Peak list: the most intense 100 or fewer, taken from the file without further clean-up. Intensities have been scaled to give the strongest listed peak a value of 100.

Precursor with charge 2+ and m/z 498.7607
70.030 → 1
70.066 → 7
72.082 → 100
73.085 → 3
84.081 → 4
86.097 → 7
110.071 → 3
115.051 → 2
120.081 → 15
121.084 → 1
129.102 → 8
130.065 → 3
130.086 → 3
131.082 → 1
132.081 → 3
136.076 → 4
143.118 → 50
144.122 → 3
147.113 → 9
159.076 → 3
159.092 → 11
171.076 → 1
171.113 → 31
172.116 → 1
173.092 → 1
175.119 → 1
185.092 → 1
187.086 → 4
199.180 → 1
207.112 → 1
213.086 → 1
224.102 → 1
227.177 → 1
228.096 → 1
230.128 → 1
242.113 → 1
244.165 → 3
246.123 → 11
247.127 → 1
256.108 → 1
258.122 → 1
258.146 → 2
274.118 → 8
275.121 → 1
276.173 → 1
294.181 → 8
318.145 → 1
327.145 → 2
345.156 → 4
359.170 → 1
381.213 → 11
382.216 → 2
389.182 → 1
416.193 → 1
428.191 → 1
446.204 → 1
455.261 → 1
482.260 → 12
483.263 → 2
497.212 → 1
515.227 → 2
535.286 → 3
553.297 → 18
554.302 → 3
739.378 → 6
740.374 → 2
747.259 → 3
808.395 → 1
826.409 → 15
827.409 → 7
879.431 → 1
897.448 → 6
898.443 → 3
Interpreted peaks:
| m/z | ion |
|---|---|
| 147.113 | y1 +K |
| 294.181 | y2 +F |
| 381.213 | y3 +S |
| 482.260 | y4 +T |
| 553.297 | y5 +A |
| 739.378 | y6 +W |
| 826.409 | y7 +S |
| 897.448 | y8 +A |
| 171.113 | b2 +VA |
| 258.146 | b3 +S |
| 129.102 | y1-H2O |
| 130.086 | y1-NH3 |
| 276.173 | y2-H2O |
| 535.286 | y5-H2O |
| 808.395 | y7-H2O |
| 879.431 | y8-H2O |
| 143.118 | a2 |
| 131.082 | int(AS-CO) |
| 159.076 | int(AS) |
| 173.092 | int(AT) |
| 230.128 | int(WA-CO) |
| 246.123 | int(SW-CO) |
| 256.108 | int(SW-H2O) |
| 258.122 | int(WA) |
| 274.118 | int(SW) |
| 327.145 | int(ASW-H2O) |
| 345.156 | int(ASW) |
| 359.170 | int(WAT) |
| 416.193 | int(ASWA) |
| 446.204 | int(SWAT) |
| 72.082 | imm V |
| 84.081 | imm K-NH3 |
| 120.081 | imm F |
| 159.092 | imm W |
| 73.085 | imm V 13C |
| 121.084 | imm F 13C |
| 144.122 | a2 13C |
| 172.116 | b2 13C |
| 247.127 | int(SW-CO) 13C |
| 275.121 | int(SW) 13C |
| 382.216 | y3 13C |
| 483.263 | y4 13C |
| 554.302 | y5 13C |
| 827.409 | y7 13C |
Call: VASWATSFK [almost certain]
Formula: C47H69N11O13 | Precursor error: -0.8 ppm | Backbone bonds with an ion: 8 of 8 | Observed mass: 995.507 Da

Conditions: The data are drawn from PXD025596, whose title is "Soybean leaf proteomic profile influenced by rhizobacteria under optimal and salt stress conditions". organism=Glycine max. The sample: material: leaf; setting: growth chamber, vermiculite; time: 28 days after planting. Proteolysis: trypsin. The experiment used Q Exactive HF as its mass spectrometer.